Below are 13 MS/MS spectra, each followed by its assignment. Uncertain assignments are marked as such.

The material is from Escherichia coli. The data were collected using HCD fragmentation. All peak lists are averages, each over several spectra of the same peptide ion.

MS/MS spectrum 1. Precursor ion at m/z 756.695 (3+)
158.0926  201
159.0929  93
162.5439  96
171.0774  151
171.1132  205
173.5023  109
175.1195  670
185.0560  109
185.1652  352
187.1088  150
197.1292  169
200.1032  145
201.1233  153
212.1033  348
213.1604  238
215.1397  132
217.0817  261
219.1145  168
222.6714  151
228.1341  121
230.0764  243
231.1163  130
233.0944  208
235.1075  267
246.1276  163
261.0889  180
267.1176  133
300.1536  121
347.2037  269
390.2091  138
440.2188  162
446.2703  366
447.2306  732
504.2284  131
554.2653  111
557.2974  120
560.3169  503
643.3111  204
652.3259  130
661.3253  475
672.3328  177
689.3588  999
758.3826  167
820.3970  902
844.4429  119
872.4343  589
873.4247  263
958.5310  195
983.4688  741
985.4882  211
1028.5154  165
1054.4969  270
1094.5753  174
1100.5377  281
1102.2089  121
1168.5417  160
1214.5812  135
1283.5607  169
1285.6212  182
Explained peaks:
- 175.1195: y1 +R
- 390.2091: y3 +TN
- 447.2306: y4 +G
- 560.3169: y5 +L
- 689.3588: y6 +E
- 820.3970: y7 +M
- 983.4688: y8 +Y
- 1054.4969: y9 +A
- 1168.5417: y10 +N
- 1283.5607: y11 +D
- 872.4343: b7
- 1100.5377: b9 +ID
- 1214.5812: b10 +N
- 1285.6212: b11 +A
- 643.3111: b11²⁺
- 158.0926: y1-NH3
- 672.3328: y6-NH3
- 201.1233: a2
- 844.4429: a7
- 171.1132: LG internal
- 230.0764: DN internal
- 233.0944: ME-CO internal
- 235.1075: AY internal
- 261.0889: ME internal
- 300.1536: ELG internal
- 873.4247: b7+i
Match: DLRQFPN(deam)IDNAYMELGTNR
Posterior probability: 0.60
Not ruled out: DLRQ(deam)FPNIDNAYMELGTNR [0.35]
Positional isomers that this scan does not fully resolve.

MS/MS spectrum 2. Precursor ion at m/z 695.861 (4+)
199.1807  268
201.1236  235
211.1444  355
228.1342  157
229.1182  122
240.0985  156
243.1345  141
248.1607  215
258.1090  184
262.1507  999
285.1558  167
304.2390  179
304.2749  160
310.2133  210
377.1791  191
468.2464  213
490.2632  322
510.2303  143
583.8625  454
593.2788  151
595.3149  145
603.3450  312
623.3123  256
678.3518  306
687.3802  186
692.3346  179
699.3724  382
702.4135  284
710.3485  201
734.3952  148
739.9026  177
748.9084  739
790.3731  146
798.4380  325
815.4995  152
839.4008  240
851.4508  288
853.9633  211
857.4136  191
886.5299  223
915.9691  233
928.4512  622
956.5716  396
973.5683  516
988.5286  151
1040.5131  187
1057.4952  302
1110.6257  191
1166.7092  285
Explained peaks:
- 262.1507: y2 +SR
- 377.1791: y3 +D
- 490.2632: y4 +L
- 603.3450: y5 +I
- 702.4135: y6 +V
- 815.4995: y7 +I
- 886.5299: y8 +A
- 973.5683: y9 +S
- 1110.6257: y10 +H
- 699.3724: y13²⁺ +SEA
- 748.9084: y14²⁺ +V
- 798.4380: y15²⁺ +V
- 851.4508: y24³⁺
- 229.1182: b2 +DL
- 510.2303: b5 +SHG
- 623.3123: b6 +L
- 710.3485: b7 +S
- 857.4136: b8 +F
- 928.4512: b9 +A
- 1057.4952: b10 +E
- 593.2788: b11²⁺ +Q
- 739.9026: y14-H2O²⁺
- 853.9633: y16-NH3²⁺
- 839.4008: b8-H2O
- 201.1236: a2
- 595.3149: a6
- 228.1342: QV internal
- 240.0985: EQ-H2O internal
- 258.1090: EQ internal
Match: DLSHGLSFAEQVVSEAHSAIVILDSR
Posterior probability: 0.99
Molecular formula: C121H194N34O41

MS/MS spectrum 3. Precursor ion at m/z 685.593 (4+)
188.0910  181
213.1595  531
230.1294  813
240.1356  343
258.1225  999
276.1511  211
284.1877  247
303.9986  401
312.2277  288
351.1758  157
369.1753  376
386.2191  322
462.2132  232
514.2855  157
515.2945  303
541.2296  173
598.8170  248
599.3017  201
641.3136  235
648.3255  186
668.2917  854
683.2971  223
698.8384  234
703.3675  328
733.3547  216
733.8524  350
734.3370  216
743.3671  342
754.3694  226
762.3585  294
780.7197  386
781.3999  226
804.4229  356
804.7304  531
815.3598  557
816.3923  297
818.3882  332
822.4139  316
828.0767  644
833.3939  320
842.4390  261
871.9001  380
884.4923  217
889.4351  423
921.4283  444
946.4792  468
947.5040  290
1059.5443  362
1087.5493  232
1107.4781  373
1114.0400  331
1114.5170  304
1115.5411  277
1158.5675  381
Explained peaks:
- 276.1511: y2 +EK
- 648.3255: y5 +KED
- 762.3585: y6 +N
- 946.4792: y8 +AL
- 1059.5443: y9 +L
- 598.8170: y10²⁺ +H
- 1114.0400: y19²⁺
- 780.7197: y20³⁺ +L
- 804.4229: y21³⁺ +A
- 828.0767: y22³⁺ +A
- 258.1225: b2 +AW
- 230.1294: a2
Match: AWAALSEFTGRDHTHLALNKEDEK
Posterior probability: 0.90
Molecular formula: C120H183N35O39

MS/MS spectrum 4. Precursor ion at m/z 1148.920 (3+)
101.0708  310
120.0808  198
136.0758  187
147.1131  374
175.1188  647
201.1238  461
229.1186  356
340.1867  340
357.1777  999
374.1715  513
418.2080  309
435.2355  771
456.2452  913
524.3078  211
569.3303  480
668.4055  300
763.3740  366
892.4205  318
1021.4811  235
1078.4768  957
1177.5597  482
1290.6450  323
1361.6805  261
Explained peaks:
- 175.1188: y1 +R
- 435.2355: y3 +PY
- 763.3740: y7
- 892.4205: y8 +E
- 1078.4768: y10 +GE
- 1177.5597: y11 +V
- 1290.6450: y12 +L
- 1361.6805: y13 +A
- 229.1186: b2 +DI
- 357.1777: b3 +Q
- 456.2452: b4 +V
- 569.3303: b5 +L
- 668.4055: b6 +V
- 418.2080: y3-NH3
- 201.1238: a2
- 340.1867: PEL internal
- 524.3078: PELLA internal
- 101.0708: imm(Q)
- 136.0758: imm(Y)
Match: DIQVLVSELSM(ox)VEATPELLALVGEEGAAEPYR
Posterior probability: 0.90
Molecular formula: C151H246N36O53S

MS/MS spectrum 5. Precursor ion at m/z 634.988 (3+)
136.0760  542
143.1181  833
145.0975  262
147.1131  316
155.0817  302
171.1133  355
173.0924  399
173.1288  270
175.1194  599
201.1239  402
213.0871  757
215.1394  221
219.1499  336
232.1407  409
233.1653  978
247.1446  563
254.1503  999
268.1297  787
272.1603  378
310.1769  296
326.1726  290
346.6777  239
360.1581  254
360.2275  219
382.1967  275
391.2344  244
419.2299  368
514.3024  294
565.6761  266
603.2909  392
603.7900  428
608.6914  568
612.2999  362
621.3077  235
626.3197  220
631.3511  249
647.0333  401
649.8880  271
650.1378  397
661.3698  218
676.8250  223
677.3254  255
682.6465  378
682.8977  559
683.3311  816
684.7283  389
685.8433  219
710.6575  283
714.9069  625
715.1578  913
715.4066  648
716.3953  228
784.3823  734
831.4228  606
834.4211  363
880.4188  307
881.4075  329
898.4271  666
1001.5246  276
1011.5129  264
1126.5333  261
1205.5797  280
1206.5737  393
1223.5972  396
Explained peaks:
- 147.1131: y1 +K
- 310.1769: y2 +Y
- 626.3197: y5 +NTT
- 683.3311: y6 +G
- 784.3823: y7 +T
- 173.0924: b2 +AT
- 272.1603: b3 +V
- 419.2299: b4 +F
- 881.4075: y8-H2O
- 1206.5737: y11-H2O
- 603.7900: y11-H2O²⁺
- 677.3254: y12-H2O²⁺
- 155.0817: b2-H2O
- 254.1503: b3-H2O
- 514.3024: b5-H2O
- 661.3698: b6-H2O
- 145.0975: a2
- 391.2344: a4
- 326.1726: PDL internal
- 360.1581: FPD internal
- 360.2275: VFI internal
- 136.0760: imm(Y)
Match: ATVFIFPDLN(deam)TGNTTYK
Posterior probability: 0.99
Molecular formula: C88H131N19O28

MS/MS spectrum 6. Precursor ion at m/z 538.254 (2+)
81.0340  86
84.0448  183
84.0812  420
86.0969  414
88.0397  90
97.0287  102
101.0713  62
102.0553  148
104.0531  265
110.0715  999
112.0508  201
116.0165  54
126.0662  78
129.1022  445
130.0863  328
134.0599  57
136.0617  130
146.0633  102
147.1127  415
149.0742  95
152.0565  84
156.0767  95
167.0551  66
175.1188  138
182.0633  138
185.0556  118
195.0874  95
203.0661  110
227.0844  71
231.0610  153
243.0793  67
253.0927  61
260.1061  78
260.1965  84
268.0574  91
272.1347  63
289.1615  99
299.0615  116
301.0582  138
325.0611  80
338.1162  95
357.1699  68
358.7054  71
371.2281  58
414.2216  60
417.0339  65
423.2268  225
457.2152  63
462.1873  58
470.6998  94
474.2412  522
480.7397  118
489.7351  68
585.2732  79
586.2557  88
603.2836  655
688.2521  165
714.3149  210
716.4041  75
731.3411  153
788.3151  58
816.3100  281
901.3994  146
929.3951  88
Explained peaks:
- 147.1127: y1 +K
- 260.1965: y2 +L
- 716.4041: y6
- 358.7054: y6²⁺
- 423.2268: y7²⁺ +E
- 480.7397: y8²⁺ +D
- 231.0610: b2 +DD
- 688.2521: b6
- 816.3100: b7 +Q
- 929.3951: b8 +L
- 129.1022: y1-H2O
- 130.0863: y1-NH3
- 371.2281: y3-NH3
- 414.2216: y7-H2O²⁺
- 88.0397: a1
- 203.0661: a2
- 788.3151: a7
- 901.3994: a8
- 457.2152: GRDQ internal
- 84.0448: imm(E-H2O)
- 84.0812: imm(K-NH3)
- 86.0969: imm(L/I)
- 101.0713: imm(Q)
- 102.0553: imm(E)
Match: DDEGRDQLK
Posterior probability: 0.99
Molecular formula: C42H70N14O19

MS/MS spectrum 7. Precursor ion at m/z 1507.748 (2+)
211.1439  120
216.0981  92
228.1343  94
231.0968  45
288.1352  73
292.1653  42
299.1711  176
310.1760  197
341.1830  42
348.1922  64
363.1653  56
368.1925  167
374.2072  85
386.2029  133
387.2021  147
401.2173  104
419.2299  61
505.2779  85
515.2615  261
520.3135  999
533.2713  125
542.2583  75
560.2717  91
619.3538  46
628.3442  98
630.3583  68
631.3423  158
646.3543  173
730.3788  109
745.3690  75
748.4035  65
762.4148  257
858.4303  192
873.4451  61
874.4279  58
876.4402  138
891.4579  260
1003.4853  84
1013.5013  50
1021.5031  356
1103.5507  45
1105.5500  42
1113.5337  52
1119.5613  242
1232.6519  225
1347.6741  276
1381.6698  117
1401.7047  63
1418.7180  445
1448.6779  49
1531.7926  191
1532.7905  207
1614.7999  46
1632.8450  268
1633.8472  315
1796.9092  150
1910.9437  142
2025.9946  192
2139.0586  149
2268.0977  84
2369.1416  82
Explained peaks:
- 310.1760: y2 +YK
- 520.3135: y4 +PL
- 762.4148: y6 +NQ
- 891.4579: y7 +E
- 1119.5613: y9 +VE
- 1232.6519: y10 +L
- 1347.6741: y11 +D
- 1418.7180: y12 +A
- 1531.7926: y13 +L
- 1632.8450: y14 +T
- 1910.9437: y16 +N(deam)Y
- 2139.0586: y18 +LD
- 2268.0977: y19 +E
- 2369.1416: y20 +T
- 299.1711: b3 +AVQ
- 386.2029: b4 +S
- 533.2713: b5 +F
- 646.3543: b6 +L
- 876.4402: b8 +TE
- 292.1653: y2-H2O
- 631.3423: y5-NH3
- 873.4451: y7-H2O
- 874.4279: y7-NH3
- 368.1925: b4-H2O
- 515.2615: b5-H2O
- 628.3442: b6-H2O
- 730.3788: b7-NH3
- 858.4303: b8-H2O
- 505.2779: a5
- 211.1439: PL internal
- 216.0981: QS internal
- 228.1343: VQ internal
- 231.0968: TE internal
- 348.1922: SFL internal
- 363.1653: QSF internal
- 374.2072: PLY internal
- 1532.7905: y13+i
- 1633.8472: y14+i
Match: AVQSFLTELDN(deam)YTLADLVEENQPLYK
Posterior probability: 0.99
Molecular formula: C136H208N30O47

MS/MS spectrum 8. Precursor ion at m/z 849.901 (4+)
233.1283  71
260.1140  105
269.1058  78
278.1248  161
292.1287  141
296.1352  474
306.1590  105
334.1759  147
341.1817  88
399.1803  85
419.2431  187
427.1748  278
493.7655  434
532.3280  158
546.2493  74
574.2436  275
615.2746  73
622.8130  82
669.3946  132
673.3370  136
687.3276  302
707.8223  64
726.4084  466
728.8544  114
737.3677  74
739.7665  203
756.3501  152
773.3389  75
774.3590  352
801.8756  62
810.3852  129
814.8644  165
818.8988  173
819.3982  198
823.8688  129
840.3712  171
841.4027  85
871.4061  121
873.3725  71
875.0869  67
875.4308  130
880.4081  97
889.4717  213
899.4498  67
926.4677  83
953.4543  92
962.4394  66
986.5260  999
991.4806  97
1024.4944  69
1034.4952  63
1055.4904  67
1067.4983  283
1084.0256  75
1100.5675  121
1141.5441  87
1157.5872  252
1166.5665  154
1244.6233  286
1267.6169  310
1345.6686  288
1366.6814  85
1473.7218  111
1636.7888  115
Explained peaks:
- 306.1590: y2 +MR
- 419.2431: y3 +I
- 532.3280: y4 +I
- 726.4084: y6 +GH
- 889.4717: y7 +Y
- 986.5260: y8 +P
- 493.7655: y8²⁺
- 1100.5675: y9 +N
- 1157.5872: y10 +G
- 1244.6233: y11 +S
- 622.8130: y11²⁺
- 1345.6686: y12 +T
- 673.3370: y12²⁺
- 819.3982: y14²⁺ +YQ(deam)
- 875.0869: y23³⁺
- 1034.4952: y27³⁺
- 296.1352: b3 +ASH
- 427.1748: b4 +M
- 574.2436: b5 +F
- 687.3276: b6 +L
- 774.3590: b7 +S
- 871.4061: b8 +P
- 707.8223: b13²⁺
- 773.3389: b14²⁺ +M
- 823.8688: b15²⁺ +T
- 880.4081: b16²⁺ +I
- 728.8544: y13-H2O²⁺
- 810.3852: y14-H2O²⁺
- 278.1248: b3-H2O
- 756.3501: b7-H2O
- 814.8644: b15-H2O²⁺
- 399.1803: a4
- 546.2493: a5
- 269.1058: HM internal
- 341.1817: PDK internal
- 875.4308: y23³⁺+i
Match: ASHMFLSPDKN(deam)GQMTIYQ(deam)TSGNPYGHIIMR
Posterior probability: 0.50
Not ruled out: ASHMFLSPDKN(deam)GQ(deam)MTIYQTSGNPYGHIIMR [0.50]
Positional isomers that this scan does not fully resolve.

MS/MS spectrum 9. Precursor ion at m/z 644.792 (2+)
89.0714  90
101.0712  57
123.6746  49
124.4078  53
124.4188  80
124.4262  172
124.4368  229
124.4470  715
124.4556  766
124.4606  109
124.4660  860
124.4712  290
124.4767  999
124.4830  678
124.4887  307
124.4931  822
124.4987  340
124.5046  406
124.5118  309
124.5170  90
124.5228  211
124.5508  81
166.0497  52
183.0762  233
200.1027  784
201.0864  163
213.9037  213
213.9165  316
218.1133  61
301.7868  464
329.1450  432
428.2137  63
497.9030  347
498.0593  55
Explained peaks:
- 218.1133: y2 +QA
- 200.1027: b2 +AQ
- 329.1450: b3 +E
- 428.2137: b4 +V
- 201.0864: y2-NH3
- 183.0762: b2-NH3
- 101.0712: imm(Q)
Match: AQEVTADNNQQA
Posterior probability: 0.90
Molecular formula: C50H81N17O23

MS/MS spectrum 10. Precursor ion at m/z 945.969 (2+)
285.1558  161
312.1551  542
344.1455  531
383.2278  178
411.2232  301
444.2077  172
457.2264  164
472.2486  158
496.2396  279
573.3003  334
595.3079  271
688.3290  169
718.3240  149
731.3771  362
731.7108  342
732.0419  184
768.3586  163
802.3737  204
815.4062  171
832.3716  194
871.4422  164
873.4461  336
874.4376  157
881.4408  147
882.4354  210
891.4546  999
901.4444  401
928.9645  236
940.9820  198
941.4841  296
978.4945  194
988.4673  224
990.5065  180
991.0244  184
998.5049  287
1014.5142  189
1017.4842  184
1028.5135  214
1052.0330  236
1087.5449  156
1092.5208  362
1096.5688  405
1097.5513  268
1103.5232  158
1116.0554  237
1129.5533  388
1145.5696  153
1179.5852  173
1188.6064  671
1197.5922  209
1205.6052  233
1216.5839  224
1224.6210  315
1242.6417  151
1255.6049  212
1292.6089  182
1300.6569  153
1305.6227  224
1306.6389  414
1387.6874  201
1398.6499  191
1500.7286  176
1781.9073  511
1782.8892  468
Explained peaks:
- 718.3240: y6
- 832.3716: y7 +N
- 1092.5208: y9 +FL
- 1205.6052: y10 +L
- 344.1455: b3 +DDI
- 457.2264: b4 +L
- 768.3586: y7-CH4SO
- 881.4408: y8-CH4SO
- 1028.5135: y9-CH4SO
- 1242.6417: y11-CH4SO
Match: DDILQTLFLNM(ox)FYGGK
Posterior probability: 0.90
Molecular formula: C87H131N19O26S

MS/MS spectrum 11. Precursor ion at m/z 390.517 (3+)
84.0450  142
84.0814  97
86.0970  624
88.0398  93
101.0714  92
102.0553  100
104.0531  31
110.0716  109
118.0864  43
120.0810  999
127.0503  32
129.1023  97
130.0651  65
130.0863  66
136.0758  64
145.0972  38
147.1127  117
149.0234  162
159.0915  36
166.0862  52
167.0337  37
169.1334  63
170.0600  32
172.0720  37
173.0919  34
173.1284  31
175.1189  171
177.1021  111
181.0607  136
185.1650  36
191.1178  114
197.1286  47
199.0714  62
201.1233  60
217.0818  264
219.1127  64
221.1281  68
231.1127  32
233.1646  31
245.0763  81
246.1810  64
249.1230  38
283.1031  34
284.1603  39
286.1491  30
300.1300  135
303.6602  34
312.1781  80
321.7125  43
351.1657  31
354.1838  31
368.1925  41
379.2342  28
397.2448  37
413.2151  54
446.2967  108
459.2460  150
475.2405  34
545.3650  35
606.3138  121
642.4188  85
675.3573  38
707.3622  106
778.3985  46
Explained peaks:
- 175.1189: y1 +R
- 312.1781: y2 +H
- 459.2460: y3 +F
- 606.3138: y4 +F
- 303.6602: y4²⁺
- 707.3622: y5 +T
- 354.1838: y5²⁺
- 778.3985: y6 +A
- 245.0763: b2 +DE
- 88.0398: a1
- 217.0818: a2
- 84.0450: imm(E-H2O)
- 102.0553: imm(E)
- 110.0716: imm(H)
- 120.0810: imm(F)
Match: DEFATFFHR
Posterior probability: 0.99
Molecular formula: C55H72N14O15

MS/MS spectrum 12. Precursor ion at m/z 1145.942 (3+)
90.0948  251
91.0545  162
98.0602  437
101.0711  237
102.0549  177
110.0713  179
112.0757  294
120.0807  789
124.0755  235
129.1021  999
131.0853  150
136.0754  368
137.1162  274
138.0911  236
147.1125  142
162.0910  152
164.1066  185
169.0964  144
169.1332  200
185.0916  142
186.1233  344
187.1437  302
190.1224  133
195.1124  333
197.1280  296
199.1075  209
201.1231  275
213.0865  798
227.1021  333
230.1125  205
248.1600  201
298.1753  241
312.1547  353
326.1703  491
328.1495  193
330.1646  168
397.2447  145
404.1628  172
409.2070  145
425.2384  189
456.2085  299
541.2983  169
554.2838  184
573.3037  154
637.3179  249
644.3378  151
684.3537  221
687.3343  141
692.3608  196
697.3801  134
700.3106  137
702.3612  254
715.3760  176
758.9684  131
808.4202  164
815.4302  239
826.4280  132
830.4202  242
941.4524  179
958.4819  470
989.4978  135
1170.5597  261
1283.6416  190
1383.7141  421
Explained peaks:
- 147.1125: y1 +K
- 248.1600: y2 +T
- 687.3343: y5 +EYF
- 815.4302: y6 +K
- 1383.7141: y11
- 692.3608: y11²⁺
- 404.1628: b3 +C(pyrocam)LF
- 702.3612: b6 +GKL
- 830.4202: b7 +Q
- 958.4819: b8 +Q
- 1170.5597: b10 +PD
- 1283.6416: b11 +I
- 129.1021: y1-H2O
- 684.3537: b6-H2O
- 941.4524: b8-NH3
- 312.1547: VET-H2O internal
- 326.1703: PDI internal
- 328.1495: PET internal
- 330.1646: VET internal
- 425.2384: PDIV internal
- 456.2085: PETQ internal
- 554.2838: PDIVE internal
- 697.3801: PETQLK internal
- 101.0711: imm(Q)
- 102.0549: imm(E)
- 120.0807: imm(F)
- 136.0754: imm(Y)
Match: C(pyrocam)LFGKLQQPDIVETLITLPETQLKEYFTK
Posterior probability: 0.90

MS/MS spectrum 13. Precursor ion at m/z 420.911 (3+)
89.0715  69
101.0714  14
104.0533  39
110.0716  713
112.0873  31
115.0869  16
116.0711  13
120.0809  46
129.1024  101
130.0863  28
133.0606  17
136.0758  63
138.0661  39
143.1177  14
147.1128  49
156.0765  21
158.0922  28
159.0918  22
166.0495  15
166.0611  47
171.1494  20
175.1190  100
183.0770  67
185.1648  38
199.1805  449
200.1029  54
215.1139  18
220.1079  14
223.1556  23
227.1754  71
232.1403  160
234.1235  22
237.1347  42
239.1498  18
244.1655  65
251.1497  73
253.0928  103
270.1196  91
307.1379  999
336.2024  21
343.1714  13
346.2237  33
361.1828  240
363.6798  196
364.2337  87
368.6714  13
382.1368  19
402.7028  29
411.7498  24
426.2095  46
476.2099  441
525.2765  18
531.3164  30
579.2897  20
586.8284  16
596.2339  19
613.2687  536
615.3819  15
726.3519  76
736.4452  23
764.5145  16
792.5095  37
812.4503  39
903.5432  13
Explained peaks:
- 133.0606: y1 +N
- 270.1196: y2 +H
- 426.2095: y4 +GV
- 525.2765: y5 +V
- 531.3164: y10²⁺
- 200.1029: b2 +AQ
- 736.4452: b7
- 253.0928: y2-NH3
- 579.2897: y6-NH3
- 586.8284: y11-NH3²⁺
- 183.0770: b2-NH3
- 101.0714: imm(Q)
- 110.0716: imm(H)
- 112.0873: imm(R-NH3)
Match: AQVRPLAVGVHN
Posterior probability: 0.90
Molecular formula: C55H93N19O15